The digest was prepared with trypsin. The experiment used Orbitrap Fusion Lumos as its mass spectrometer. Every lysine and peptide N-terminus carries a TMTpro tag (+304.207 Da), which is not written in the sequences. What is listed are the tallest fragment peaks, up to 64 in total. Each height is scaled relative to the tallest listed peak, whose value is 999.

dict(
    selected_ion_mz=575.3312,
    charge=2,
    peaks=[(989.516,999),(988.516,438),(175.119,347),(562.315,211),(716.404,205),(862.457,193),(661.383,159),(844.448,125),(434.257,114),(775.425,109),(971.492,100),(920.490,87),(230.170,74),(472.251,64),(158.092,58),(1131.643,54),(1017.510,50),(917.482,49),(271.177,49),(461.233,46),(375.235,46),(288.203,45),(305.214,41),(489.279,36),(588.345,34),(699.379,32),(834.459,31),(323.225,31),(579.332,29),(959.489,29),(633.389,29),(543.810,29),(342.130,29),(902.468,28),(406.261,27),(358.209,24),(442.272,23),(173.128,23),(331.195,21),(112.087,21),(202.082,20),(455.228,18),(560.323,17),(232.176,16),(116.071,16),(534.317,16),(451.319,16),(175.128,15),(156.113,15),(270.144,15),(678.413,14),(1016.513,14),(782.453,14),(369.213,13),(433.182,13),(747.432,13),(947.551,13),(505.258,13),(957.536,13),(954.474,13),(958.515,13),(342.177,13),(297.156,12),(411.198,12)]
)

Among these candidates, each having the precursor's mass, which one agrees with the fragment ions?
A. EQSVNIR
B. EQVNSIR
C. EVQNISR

EQVNSIR, choice B.

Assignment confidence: probable, 90%
Lower-ranked matches: EQVNSLR: outside chance, 10%
Peak annotations (top candidate): 112.087 [R-NH3 immonium]; 158.092 [y1-NH3]; 175.119 [y1]; 202.082 [int. NS]; 271.177 [y2-NH3]; 288.203 [y2]; 305.214 [cleaved tag]; 342.177 [int. QVN]; 358.209 [y3-NH3]; 375.235 [y3]; 406.261 [a1]; 434.257 [b1]; 472.251 [y4-NH3]; 489.279 [y4]; 534.317 [a2]; 562.315 [b2]; 588.345 [y5]; 633.389 [a3]; 661.383 [b3]; 699.379 [y6-NH3]; 716.404 [y6]; 747.432 [a4]; 775.425 [b4]; 834.459 [a5]; 844.448 [b5-H2O]; 862.457 [b5]; 957.536 [b6-H2O]; 958.515 [b6-NH3]